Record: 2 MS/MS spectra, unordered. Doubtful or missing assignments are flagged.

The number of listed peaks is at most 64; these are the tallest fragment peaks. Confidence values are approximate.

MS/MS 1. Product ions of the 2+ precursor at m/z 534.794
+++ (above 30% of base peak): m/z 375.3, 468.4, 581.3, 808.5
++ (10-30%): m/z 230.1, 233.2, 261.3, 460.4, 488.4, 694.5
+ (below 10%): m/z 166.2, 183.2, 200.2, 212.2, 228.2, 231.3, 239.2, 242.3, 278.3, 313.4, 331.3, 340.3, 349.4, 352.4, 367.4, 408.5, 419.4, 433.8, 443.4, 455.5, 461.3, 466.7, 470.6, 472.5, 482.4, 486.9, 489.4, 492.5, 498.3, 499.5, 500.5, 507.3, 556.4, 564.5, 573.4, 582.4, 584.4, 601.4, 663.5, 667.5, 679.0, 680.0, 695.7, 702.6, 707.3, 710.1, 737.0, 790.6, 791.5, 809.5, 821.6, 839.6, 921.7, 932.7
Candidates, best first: {"QTHTLIAQ(deam)R": "95%"}
Chemical formula: C45H77N15O15
Theoretical neutral mass: 1067.5724 Da
Backbone bonds with an ion: 5 of 8
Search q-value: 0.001
Ion assignments: 581.3 b5, 375.3 y3, 468.4 b4, 488.4 y4, 694.5 b6, 230.1 b2, 839.6 y7, 601.4 y5, 489.4 y4 isotope, 367.4 b3, 821.6 y7-H2O, 584.4 y5-NH3, 349.4 b3-H2O, 702.6 y6, 564.5 b5-NH3, 695.7 b6 isotope, 582.4 b5 isotope, 212.2 b2-H2O

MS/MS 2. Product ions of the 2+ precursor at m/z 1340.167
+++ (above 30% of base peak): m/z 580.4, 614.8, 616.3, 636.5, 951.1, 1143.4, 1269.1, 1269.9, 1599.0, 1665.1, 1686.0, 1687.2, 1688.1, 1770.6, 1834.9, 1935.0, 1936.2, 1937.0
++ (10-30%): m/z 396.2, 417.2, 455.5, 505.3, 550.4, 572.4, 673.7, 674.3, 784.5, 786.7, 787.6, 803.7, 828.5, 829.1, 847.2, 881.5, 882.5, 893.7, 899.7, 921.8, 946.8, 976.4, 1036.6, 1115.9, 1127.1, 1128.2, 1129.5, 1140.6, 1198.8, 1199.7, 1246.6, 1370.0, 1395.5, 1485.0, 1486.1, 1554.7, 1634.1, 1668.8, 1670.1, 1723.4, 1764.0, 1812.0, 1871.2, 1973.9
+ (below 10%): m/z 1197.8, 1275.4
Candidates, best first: {"ELC(cam)SAAITM(ox)SDN(deam)TAANLLLTTIGGPK": "60%", "ELC(cam)SAAITM(ox)SDNTAAN(deam)LLLTTIGGPK": "10%", "ELC(cam)SAAITM(ox)SDNTAANLLLTTIGGPK selected as M+1": "5%", "none of these": "25%"}
Ion assignments for the leading candidate: 1935.0 y19, 1269.1 y13, 1687.2 y17, 1936.2 y19 isotope, 673.7 y7, 786.7 y8, 572.4 y6, 1370.0 y14, 1486.1 y15 isotope, 1485.0 y15, 899.7 y9, 1127.1 y11, 1764.0 b17-NH3, 828.5 b8-H2O, 787.6 y8 isotope, 1197.8 y12

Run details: For digestion, trypsin was used. Instrument: LTQ Orbitrap Elite, CID. Expect fragment mass errors of up to 0.5 m/z.